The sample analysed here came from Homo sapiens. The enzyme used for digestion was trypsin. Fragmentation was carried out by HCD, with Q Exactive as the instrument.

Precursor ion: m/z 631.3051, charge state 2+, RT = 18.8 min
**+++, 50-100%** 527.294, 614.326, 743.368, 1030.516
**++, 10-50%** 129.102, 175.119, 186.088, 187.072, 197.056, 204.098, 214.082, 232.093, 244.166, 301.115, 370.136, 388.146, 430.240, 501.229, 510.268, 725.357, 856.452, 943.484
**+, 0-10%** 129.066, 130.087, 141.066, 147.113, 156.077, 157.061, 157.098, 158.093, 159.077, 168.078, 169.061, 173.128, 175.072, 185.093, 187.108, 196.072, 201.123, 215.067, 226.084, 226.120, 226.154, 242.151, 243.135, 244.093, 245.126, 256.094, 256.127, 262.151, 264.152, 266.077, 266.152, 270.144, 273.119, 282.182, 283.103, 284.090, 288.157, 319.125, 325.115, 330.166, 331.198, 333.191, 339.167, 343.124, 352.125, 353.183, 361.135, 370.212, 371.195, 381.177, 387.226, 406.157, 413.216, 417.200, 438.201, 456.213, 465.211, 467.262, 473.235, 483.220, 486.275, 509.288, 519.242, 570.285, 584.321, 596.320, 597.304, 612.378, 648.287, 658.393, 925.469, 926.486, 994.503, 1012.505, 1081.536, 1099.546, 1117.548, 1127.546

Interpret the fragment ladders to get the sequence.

At charge 2+, a precursor m/z of 631.3051 gives a neutral mass of 1260.596 Da.

y ions read from the C-terminal end; the starting point is water plus a proton (19.018):
y1 175.119: +156.101 = R
y2 262.151: +87.032 = S
y3 333.191: +71.040 = A
y4 430.240: +97.049 = P
y5 527.294: +97.054 = P
y6 614.326: +87.032 = S
y7 743.368: +129.042 = E
y8 856.452: +113.084 = L/I
y9 943.484: +87.032 = S
y10 1030.516: +87.032 = S
y11 1117.548: +87.032 = S
Intact peptide (MH+) less the final y ion: 144.05 = S with the terminal +57.02

b ladder as read from the N-terminus, with a proton (1.007) as the base:
b2 232.093: +231.086 = a gap, perhaps A + C(+57.02)
b3 319.125: +87.032 = S
b4 406.157: +87.032 = S
b5 519.242: +113.085 = L/I
b6 648.287: +129.045 = E

For the matched peptide, [+57.0215]-SSSSLESPPASR, the calculated mass is 1260.595 Da. The masses do not tell L from I, so that choice is not read from the ladders.

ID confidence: 0.90
Fragment annotation:
ion	m/z
int AS-H2O	141.066
int SS-H2O	157.061
int SP-CO	157.098
y1-NH3	158.093
int AS	159.077
int SL-CO	173.128
int SS	175.072
y1	175.119
int SP	185.093
int SL	201.123
a2	204.098
b2-H2O	214.082
b2	232.093
int LE	243.135
y2-NH3	245.126
int PAS	256.127
y2	262.151
int PPA	266.152
int SSL-H2O	270.144
int SSL	288.157
b3-H2O	301.115
b3	319.125
int SLE	330.166
y3	333.191
int SPPA	353.183
b4-H2O	388.146
b4	406.157
y4-NH3	413.216
int SSLE	417.200
y4	430.240
b5-H2O	501.229
y5-H2O	509.288
y5-NH3	510.268
b5	519.242
y5	527.294
y6-H2O	596.320
y6-NH3	597.304
y6	614.326
b6	648.287
y7-H2O	725.357
y7	743.368
y8	856.452
y9-H2O	925.469
y9	943.484
y10-H2O	1012.505
y10	1030.516
y11-H2O	1099.546
y11	1117.548